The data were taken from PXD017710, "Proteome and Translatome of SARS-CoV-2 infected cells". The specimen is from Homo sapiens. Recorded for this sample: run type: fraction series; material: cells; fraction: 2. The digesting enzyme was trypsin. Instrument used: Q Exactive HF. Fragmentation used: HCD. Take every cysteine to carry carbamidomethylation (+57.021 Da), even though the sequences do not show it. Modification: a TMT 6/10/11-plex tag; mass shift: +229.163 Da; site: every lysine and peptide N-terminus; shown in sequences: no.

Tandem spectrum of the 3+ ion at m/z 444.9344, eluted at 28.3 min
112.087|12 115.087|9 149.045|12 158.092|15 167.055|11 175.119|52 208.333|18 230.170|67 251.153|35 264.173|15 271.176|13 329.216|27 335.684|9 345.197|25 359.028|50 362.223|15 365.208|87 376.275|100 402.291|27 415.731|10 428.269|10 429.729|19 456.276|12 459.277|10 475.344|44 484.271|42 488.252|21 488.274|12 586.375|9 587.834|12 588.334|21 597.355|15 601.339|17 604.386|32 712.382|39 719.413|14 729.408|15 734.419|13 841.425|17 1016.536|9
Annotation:
y1 376.275
y2 475.344
y3 604.386
y4 719.413
b1 345.197
b2 2+ 251.153
b4 729.408
b4 2+ 365.208
b5 2+ 429.729
y3-H2O 586.375
b2-NH3 484.271
b3-NH3 597.355
b4-NH3 712.382
b5-NH3 841.425
imm(R-NH3) 112.087
whole tag 230.170
ID: DRLDEVK, probability 99%
PTMs: only the fixed ones
Formula: C52[13C]8H103N13[15N]2O18
Precursor error: -0.1 ppm
Matched intensity: 58%
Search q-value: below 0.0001
Taxon: Homo sapiens
Neutral mass: 1331.781 Da
Residues whose order the peaks leave open: none